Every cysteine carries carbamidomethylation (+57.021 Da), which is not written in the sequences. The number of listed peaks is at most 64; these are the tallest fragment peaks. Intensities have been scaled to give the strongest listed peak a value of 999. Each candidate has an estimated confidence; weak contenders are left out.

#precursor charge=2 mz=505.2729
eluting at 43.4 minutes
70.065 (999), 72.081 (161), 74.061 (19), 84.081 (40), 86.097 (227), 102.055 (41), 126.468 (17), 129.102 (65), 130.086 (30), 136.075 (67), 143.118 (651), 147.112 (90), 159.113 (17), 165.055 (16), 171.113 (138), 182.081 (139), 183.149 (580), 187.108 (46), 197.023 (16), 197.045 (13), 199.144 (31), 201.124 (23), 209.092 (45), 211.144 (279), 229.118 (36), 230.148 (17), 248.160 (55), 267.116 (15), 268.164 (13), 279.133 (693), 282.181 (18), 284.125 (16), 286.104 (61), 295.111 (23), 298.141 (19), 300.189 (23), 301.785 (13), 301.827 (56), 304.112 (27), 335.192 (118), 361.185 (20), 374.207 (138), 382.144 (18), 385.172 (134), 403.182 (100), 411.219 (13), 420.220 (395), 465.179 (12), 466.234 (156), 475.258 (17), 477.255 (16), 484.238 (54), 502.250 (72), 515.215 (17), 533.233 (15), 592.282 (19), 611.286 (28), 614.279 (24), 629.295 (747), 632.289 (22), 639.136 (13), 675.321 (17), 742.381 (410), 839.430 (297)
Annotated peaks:
147.112 → y1+ +K
248.160 → y2+ +T
335.192 → y3+ +S
466.234 → y4+ +M
629.295 → y5+ +Y
742.381 → y6+ +L
839.430 → y7+ +P
420.220 → y7++
171.113 → b2+ +GL
268.164 → b3+ +P
129.102 → y1-H2O+
130.086 → y1-NH3+
230.148 → y2-H2O+
611.286 → y5-H2O+
143.118 → a2+
183.149 → internal-LP-CO
211.144 → internal-LP
267.116 → internal-YM-CO
295.111 → internal-YM
374.207 → internal-PLY
382.144 → internal-YMS
592.282 → internal-PLYMS
70.065 → imm. P
74.061 → imm. T
84.081 → imm. K-NH3
86.097 → imm. L/I
136.075 → imm. Y
Sequences that fit:
#1 GLPLYMSTK - 99%
Modified residues: none
Molecular formula: C46H76N10O13S
Monoisotopic mass: 1008.5314 Da
Error: -0.2 ppm
Explained intensity: 73%
Cleavages seen: 7 of 8
Protein: Isocitrate dehydrogenase [NADP] (SMACR_06282, A0A8S8ZWI8)
Position in protein: 255-263
Neutral mass: 1008.531 Da
Residues the ladder does not order: G1-L2

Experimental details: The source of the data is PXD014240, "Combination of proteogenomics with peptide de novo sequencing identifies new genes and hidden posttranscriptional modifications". Sample origin: Sordaria macrospora. Sample conditions: strain: R19027 (wild type); genotype: wild type; genome: PRJNA391581; material: mycelium; time: 7 days; medium: BMM liquid medium; method: trypsin digestion, pH 8. Proteins were digested with trypsin.